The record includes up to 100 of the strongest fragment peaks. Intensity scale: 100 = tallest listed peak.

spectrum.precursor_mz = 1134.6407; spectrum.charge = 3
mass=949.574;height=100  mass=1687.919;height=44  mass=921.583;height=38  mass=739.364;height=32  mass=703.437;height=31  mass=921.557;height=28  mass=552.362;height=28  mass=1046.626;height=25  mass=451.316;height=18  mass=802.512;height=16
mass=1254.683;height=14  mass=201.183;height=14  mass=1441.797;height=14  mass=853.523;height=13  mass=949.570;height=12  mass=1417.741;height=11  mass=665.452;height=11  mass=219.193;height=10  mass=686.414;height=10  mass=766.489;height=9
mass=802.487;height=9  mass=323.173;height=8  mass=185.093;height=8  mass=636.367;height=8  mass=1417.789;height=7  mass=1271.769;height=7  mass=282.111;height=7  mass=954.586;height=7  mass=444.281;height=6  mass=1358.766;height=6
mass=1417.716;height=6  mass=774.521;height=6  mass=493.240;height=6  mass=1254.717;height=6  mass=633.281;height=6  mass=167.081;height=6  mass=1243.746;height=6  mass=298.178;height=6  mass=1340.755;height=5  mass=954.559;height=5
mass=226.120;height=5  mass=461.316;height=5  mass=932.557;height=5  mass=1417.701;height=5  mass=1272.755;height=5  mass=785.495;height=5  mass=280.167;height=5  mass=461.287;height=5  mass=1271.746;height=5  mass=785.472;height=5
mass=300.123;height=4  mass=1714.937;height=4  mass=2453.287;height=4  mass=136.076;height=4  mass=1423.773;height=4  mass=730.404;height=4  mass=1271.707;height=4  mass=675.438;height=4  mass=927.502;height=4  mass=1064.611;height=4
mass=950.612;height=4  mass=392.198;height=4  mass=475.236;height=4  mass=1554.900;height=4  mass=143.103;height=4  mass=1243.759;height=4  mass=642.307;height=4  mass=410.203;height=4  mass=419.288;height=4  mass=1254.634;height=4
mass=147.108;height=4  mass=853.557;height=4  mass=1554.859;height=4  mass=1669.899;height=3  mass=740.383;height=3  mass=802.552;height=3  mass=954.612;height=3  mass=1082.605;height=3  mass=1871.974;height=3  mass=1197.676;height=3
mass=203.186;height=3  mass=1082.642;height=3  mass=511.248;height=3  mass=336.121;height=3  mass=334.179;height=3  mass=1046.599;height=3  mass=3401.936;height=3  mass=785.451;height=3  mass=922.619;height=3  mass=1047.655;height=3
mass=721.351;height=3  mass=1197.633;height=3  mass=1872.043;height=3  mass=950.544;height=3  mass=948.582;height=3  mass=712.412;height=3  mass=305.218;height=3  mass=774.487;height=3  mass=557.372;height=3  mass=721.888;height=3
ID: [+304.2054]-RLEVFPPQSTLDPSIYGDQTSTITK[+304.2054]
Estimated probability: 99%
Elemental formula: C138[13C]14H245N37[15N]2O48
Monoisotopic mass: 3400.8340 Da
Cleavages seen: 20 of 24
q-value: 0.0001
Precursor neutral mass: 3400.900 Da
Identified fragments: b5 at 949.574, b12 at 1687.919, a5 at 921.583, b3 at 703.437, y2 at 552.362, b6 at 1046.626, y1 at 451.316, b4 at 802.512, y9 at 1254.683, b10-H2O at 1441.797, y5 at 853.523, y10 at 1417.741, y3 at 665.452, b3-NH3 at 686.414, y4 at 766.489, int PPQ at 323.173, int PS at 185.093, b8(2+) at 636.367, y6 at 954.586, b9 at 1358.766, b8-NH3 at 1254.717, int PS-H2O at 167.081, a8 at 1243.746, b9-H2O at 1340.755, int PQ at 226.120, b1 at 461.316, b5-NH3 at 932.557, b8+i at 1272.755, b8 at 1271.746, b4-NH3 at 785.472, y13 at 1714.937, y20 at 2453.287, Y immonium at 136.076, b10(2+) at 730.404, a3 at 675.438, b14-H2O(2+) at 927.502, y7-H2O at 1064.611, b11-H2O at 1554.900, int PQSTLD at 642.307, int PPQS at 410.203, b12-H2O at 1669.899, y8 at 1197.676, y7 at 1082.642, int PPQST at 511.248, int YGD at 336.121, b14 at 1872.043, b2-NH3 at 557.372, b10-NH3(2+) at 721.888

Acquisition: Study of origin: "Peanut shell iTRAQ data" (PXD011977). Sample origin: Arachis hypogaea. Experimental condition: run type: fraction series; material: shell; extract: high-pH reversed-phase peptide fraction; itraq channels: mixed treatment conditions. The proteins had been digested by trypsin. Mass spectrometer: TripleTOF 5600.